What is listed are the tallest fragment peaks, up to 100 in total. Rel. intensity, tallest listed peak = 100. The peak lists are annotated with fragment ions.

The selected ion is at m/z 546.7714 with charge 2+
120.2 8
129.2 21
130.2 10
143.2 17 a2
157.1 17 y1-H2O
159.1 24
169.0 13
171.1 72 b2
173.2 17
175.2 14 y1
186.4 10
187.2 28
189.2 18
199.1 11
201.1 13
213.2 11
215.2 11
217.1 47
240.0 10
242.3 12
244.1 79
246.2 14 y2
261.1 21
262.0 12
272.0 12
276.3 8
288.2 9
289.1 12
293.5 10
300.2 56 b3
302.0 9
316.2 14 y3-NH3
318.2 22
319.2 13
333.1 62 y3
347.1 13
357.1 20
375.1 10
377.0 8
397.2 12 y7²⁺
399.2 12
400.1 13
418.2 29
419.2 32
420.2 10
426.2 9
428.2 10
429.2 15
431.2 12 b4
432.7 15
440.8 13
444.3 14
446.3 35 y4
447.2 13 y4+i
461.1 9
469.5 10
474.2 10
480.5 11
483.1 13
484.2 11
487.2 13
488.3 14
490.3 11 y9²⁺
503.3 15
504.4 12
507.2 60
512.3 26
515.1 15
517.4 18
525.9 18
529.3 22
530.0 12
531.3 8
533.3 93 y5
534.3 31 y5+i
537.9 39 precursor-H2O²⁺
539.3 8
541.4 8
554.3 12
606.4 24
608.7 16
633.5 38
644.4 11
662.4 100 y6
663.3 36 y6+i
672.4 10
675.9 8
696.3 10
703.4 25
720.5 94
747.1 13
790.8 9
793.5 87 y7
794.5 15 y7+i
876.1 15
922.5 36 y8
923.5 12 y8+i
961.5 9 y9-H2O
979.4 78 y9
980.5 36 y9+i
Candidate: IGEMESLSAR
P(correct): 99%
Modified residues: none | Monoisotopic mass: 1091.5281 Da | Precursor mass error: +0.1 ppm | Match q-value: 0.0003 | Residues the ladder does not order: none

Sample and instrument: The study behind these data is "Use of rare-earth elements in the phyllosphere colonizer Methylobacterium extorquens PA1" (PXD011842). Derived from Methylorubrum extorquens PA1. Sample details: strain: PA1; material: bacterial cells. Digested with trypsin. Which instrument and fragmentation? Orbitrap Fusion and HCD. MS2 resolution: low (0.5 m/z tolerance).